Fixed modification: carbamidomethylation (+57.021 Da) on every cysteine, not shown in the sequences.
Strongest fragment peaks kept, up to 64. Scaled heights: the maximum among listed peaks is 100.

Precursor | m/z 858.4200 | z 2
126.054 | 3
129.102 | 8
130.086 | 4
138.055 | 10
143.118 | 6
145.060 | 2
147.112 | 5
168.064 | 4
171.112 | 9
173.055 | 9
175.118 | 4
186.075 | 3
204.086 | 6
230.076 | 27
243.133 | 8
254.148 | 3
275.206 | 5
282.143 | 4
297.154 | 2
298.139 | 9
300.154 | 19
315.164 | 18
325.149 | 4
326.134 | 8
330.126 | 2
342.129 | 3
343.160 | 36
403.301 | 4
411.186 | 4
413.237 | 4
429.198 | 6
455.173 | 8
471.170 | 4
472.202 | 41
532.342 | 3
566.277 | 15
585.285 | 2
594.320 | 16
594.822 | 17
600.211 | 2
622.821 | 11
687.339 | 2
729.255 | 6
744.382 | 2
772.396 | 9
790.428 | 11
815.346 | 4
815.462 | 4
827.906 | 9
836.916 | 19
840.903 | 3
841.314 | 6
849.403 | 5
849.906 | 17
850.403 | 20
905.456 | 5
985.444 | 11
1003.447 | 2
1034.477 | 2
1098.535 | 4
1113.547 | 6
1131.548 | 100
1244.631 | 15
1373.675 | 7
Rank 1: [+43.0058]-EGLELPEDEEEKKK - 99%
Modified residues: carbamylation on the N-terminus; Elemental formula: C72H118N18O30; Theoretical neutral mass: 1714.8261 Da; Bond coverage: 11 of 13; Precursor neutral mass: 1714.825 Da
What each peak is:
1131.548 → y_9
472.202 → b_4
343.160 → b_3
230.076 → b_2
850.403 → prec-NH3^2 iso1
300.154 → int(GLE)
315.164 → a_3
849.906 → prec-NH3^2
566.277 → y_9^2
1244.631 → y_10
790.428 → y_6
622.821 → y_10^2
173.055 → b_1
772.396 → y_13^2
171.112 → int(GL)
129.102 → y_1-H2O
243.133 → int(LE)
1373.675 → y_11
143.118 → int(GL-CO)
1113.547 → y_9-H2O
729.255 → int(PEDEEE)
147.112 → y_1
275.206 → y_2
905.456 → y_7
413.237 → int(GLEL)
325.149 → b_3-H2O
130.086 → y_1-NH3
403.301 → y_3
282.143 → int(GLE-H2O)
471.170 → int(PEDE)
532.342 → y_4
342.129 → int(PED)
585.285 → b_5
145.060 → a_1
687.339 → y_11^2
600.211 → int(PEDEE)

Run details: Sample source (organism): Homo sapiens. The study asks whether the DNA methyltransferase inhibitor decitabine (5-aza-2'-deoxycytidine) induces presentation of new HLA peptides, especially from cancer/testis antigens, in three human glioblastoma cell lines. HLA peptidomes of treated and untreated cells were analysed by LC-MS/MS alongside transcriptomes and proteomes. Recorded for this sample: material: glioblastoma cell line cells. The method of fragmentation was HCD.